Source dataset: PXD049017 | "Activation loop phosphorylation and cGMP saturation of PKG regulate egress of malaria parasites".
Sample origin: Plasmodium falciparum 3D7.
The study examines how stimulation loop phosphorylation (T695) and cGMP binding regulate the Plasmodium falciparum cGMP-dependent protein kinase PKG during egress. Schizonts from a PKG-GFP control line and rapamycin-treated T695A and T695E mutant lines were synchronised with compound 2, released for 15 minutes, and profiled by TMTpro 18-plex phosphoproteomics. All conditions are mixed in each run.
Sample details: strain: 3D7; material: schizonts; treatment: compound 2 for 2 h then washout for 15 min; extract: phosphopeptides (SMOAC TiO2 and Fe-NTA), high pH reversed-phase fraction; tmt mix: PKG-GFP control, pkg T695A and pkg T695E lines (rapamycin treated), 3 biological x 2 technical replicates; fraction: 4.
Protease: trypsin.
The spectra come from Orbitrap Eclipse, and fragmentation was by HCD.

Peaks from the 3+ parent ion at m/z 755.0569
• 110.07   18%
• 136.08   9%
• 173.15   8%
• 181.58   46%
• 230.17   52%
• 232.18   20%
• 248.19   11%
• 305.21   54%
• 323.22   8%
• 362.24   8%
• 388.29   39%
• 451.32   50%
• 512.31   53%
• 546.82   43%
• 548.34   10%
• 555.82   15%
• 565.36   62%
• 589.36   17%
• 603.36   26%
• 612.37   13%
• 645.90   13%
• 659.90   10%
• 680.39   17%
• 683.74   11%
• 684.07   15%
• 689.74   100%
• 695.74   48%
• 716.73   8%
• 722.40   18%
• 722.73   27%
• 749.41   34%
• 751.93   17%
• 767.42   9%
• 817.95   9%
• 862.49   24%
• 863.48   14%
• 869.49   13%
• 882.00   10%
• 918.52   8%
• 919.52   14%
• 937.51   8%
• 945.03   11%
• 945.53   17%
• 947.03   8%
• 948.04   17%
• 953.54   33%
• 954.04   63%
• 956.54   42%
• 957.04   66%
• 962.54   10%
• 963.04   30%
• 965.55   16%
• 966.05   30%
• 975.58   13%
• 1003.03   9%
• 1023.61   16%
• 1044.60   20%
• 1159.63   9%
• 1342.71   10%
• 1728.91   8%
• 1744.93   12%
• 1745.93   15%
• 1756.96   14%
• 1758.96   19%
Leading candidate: (tmtpro)-GNK(tmtpro)DS(ph)LIS(ph)DNK(tmtpro)
Assignment confidence: 99%
Modifications: a TMTpro tag on the N-terminus, a TMTpro tag on K3, phosphorylation on S5, phosphorylation on S8 and a TMTpro tag on K11 | Theoretical neutral mass: 2262.1480 Da | Intensity explained: 32% | Bond coverage: 5 of 10 | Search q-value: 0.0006 | Protein's organism: Plasmodium falciparum | Neutral mass: 2262.149 Da | Order not shown by the fragments: N2-D4, S5-S8
Peak assignments: 565.36 (y2) | 305.21 (whole tag) | 512.31 (b4++) | 451.32 (y1) | 546.82 (b5-H3PO4++) | 749.41 (y4-H3PO4) | 722.73 (precursor-H3PO4+++ iso1) | 603.36 (b6-H3PO4++) | 862.49 (y5-H3PO4) | 722.40 (precursor-H3PO4+++) | 680.39 (y3) | 1023.61 (b4) | 975.58 (y6-H3PO4) | 659.90 (b7-H3PO4++) | 548.34 (y2-NH3) | 362.24 (b1)